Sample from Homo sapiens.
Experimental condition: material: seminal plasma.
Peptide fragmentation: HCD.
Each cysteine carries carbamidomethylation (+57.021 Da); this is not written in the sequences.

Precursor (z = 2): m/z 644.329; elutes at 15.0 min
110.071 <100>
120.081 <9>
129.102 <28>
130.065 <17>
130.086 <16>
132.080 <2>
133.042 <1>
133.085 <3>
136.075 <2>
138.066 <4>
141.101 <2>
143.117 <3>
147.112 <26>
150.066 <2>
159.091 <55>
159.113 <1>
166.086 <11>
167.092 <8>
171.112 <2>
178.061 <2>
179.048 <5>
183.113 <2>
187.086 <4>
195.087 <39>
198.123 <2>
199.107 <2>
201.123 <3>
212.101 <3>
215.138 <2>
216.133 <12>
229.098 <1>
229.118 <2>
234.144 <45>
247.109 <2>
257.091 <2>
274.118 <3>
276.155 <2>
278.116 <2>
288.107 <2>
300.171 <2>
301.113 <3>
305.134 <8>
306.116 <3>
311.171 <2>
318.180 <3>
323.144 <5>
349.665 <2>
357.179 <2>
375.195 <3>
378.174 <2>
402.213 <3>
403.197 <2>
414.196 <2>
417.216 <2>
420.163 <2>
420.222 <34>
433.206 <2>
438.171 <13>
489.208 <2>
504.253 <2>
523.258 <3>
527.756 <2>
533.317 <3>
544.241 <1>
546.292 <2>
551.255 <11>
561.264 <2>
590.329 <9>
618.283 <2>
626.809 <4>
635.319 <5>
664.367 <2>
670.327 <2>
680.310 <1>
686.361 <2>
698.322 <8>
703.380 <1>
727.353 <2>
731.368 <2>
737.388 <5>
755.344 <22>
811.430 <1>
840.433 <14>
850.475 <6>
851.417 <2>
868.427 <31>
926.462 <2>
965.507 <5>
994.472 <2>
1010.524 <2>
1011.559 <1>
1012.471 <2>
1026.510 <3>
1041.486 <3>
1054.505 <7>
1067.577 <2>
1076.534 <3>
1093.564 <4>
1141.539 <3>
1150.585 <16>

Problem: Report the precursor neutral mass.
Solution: Neutral mass = 2 × (m/z − 1.00728) = 1286.643 Da.

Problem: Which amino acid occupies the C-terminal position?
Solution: Lysine, i.e. K.

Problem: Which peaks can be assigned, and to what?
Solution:
| m/z | ion |
|---|---|
| 110.071 | imm(H) |
| 120.081 | imm(F) |
| 129.102 | y1-H2O |
| 130.086 | y1-NH3 |
| 143.117 | int. GI-CO |
| 147.112 | y1 |
| 159.091 | imm(W) |
| 167.092 | a2 |
| 171.112 | int. GI |
| 195.087 | b2 |
| 201.123 | int. DL-CO |
| 216.133 | y2-H2O |
| 229.118 | int. DL |
| 234.144 | y2 |
| 274.118 | int. WS |
| 300.171 | int. IW |
| 301.113 | int. GQD |
| 305.134 | b3-H2O |
| 306.116 | b3-NH3 |
| 318.180 | int. LFG |
| 323.144 | b3 |
| 349.665 | b6²⁺ |
| 378.174 | b7²⁺ |
| 402.213 | y3-H2O |
| 403.197 | y3-NH3 |
| 414.196 | int. GQDL |
| 420.163 | b4-H2O |
| 420.222 | y3 |
| 433.206 | int. DLFG |
| 438.171 | b4 |
| 523.258 | a5 |
| 527.756 | b9²⁺ |
| 551.255 | b5 |
| 590.329 | y5 |
| 635.319 | parent-H2O²⁺ |
| 670.327 | a6 |
| 680.310 | b6-H2O |
| 698.322 | b6 |
| 727.353 | a7 |
| 737.388 | y6 |
| 755.344 | b7 |
| 840.433 | a8 |
| 850.475 | y7 |
| 868.427 | b8 |
| 965.507 | y8 |
| 1026.510 | a9 |
| 1054.505 | b9 |
| 1076.534 | y9-NH3 |
| 1093.564 | y9 |
| 1141.539 | b10 |
| 1150.585 | y10 |

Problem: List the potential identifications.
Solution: {"HGQDLFGIWSK": "99%"}

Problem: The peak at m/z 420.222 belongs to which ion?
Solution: mz=420.222; ion=y3; description=the last 3 residues (WSK), charge 1+

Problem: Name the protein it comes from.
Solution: Prostatic acid phosphatase (ACP3, P15309), residues 198 to 208.

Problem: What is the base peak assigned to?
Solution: m/z 110.071: imm(H), the immonium ion of histidine.

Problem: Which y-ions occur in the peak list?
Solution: y1, y2, y3, y5, y6, y7, y8, y9 and y10.